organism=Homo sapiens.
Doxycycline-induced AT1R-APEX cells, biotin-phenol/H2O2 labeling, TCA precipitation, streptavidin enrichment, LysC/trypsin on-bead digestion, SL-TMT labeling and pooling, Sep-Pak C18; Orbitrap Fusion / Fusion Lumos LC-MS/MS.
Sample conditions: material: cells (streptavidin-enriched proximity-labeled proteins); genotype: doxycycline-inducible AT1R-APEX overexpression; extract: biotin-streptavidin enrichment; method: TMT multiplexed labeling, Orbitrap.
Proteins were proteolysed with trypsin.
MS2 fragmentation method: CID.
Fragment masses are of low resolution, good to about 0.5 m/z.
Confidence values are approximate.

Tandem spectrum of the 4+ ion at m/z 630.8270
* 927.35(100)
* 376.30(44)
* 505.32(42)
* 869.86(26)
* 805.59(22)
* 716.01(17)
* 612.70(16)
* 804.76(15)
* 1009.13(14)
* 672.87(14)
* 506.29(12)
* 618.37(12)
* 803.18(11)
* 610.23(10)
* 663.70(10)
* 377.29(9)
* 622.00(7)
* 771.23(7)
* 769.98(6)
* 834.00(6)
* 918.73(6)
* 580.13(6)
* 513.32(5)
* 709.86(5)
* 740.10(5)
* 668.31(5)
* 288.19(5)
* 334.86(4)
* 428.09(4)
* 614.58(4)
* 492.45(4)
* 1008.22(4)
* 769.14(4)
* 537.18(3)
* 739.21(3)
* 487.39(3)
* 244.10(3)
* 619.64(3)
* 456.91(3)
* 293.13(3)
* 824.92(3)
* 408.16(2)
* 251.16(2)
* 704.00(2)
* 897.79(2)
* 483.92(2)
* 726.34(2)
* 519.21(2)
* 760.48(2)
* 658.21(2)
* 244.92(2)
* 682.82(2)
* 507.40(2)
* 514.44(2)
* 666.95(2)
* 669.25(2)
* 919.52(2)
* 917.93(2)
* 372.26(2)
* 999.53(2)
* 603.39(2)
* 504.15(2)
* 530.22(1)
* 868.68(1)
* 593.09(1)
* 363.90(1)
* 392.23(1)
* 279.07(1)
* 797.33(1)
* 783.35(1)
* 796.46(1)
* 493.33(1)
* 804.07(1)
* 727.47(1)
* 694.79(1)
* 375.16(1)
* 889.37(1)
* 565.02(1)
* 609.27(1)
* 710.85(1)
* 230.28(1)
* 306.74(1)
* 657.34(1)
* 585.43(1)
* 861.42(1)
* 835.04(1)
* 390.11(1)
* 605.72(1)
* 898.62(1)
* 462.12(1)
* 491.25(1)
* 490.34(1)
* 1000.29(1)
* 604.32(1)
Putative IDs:
- [+229.1629]-VLAVNQEN[+0.9840]EHLMEDYEK[+229.1629], 0.85
- [+229.1629]-VLAVN[+0.9840]QENEHLMEDYEK[+229.1629], 0.05
The doubt is over which residue is modified.
PTMs: a TMT 6/10/11-plex tag on the N-terminus, deamidation on N8 and a TMT 6/10/11-plex tag on K17
Molecular formula: C104[13C]8H176N24[15N]2O37S
Theoretical neutral mass: 2519.2620 Da
Matched intensity: 51%
Protein match: Alpha-actinin-4 (ACTN4, O43707)
Location: 284-300
Observed mass: 2519.279 Da
Stretches of unproven order: V1-A3, V4-N5, E7-E9, H10-M12
Peak labels, taking the likeliest candidate: 376.30 (y(1)), 505.32 (y(2)), 668.31 (y(3)), 334.86 (y(3)^2+), 456.91 (y(5)^2+), 834.00 (y(11)^2+), 513.32 (b(3)), 726.34 (b(5)), 614.58 (b(9)^2+), 804.76 (b(12)^2+), 869.86 (b(13)^2+), 927.35 (b(14)^2+), 487.39 (y(2)-H2O), 377.29 (y(1) M+1), 506.29 (y(2) M+1), 514.44 (b(3) M+1), 669.25 (y(3) M+1), 727.47 (b(5) M+1)